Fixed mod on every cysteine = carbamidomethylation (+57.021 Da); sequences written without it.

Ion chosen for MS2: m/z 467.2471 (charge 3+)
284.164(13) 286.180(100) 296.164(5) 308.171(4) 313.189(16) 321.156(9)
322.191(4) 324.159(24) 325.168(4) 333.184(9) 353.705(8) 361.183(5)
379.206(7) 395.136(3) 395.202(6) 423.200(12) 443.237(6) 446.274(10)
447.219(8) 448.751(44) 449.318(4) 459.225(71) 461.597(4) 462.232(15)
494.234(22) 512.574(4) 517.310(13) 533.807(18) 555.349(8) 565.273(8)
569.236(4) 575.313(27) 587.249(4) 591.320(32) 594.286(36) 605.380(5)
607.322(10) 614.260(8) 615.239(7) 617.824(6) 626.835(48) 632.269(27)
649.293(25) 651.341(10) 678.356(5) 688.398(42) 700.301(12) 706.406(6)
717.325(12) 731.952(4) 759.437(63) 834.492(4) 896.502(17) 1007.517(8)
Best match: FADGLHALLTDAR
Match probability: 0.99
PTMs: none | Molecular formula: C62H98N18O19 | Monoisotopic mass: 1398.7256 Da | Precursor mass error: -4.3 ppm | Explained intensity: 39% | Precursor neutral mass: 1398.719 Da | Residues whose order the peaks leave open: G4-L5, D11-R13
Annotated peaks:
759.437 → y7
626.835 → y12++
448.751 → y8++
688.398 → y6
591.320 → y11++
575.313 → y5
533.807 → y10++
896.502 → y8
462.232 → y4
423.200 → int. DGLH
321.156 → b6++
379.206 → int. GLHA
617.824 → y12-H2O++
361.183 → y3
308.171 → int. GLH

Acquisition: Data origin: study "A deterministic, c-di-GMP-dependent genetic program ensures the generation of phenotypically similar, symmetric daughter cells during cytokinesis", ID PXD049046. Sample origin: Myxococcus xanthus. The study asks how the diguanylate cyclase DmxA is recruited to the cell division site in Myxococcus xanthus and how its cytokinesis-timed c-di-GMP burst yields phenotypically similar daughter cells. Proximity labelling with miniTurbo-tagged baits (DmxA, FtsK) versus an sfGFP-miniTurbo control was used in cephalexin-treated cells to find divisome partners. Sample details: material: cells; treatment: biotin 100 µM and cephalexin 35 µg/ml; time: 4 h; medium: 1% CTT liquid medium; extract: streptavidin enrichment of biotinylated proteins, on-bead tryptic digest. enzyme=trypsin. MS2 spectra: HCD, acquired on Orbitrap Exploris 480.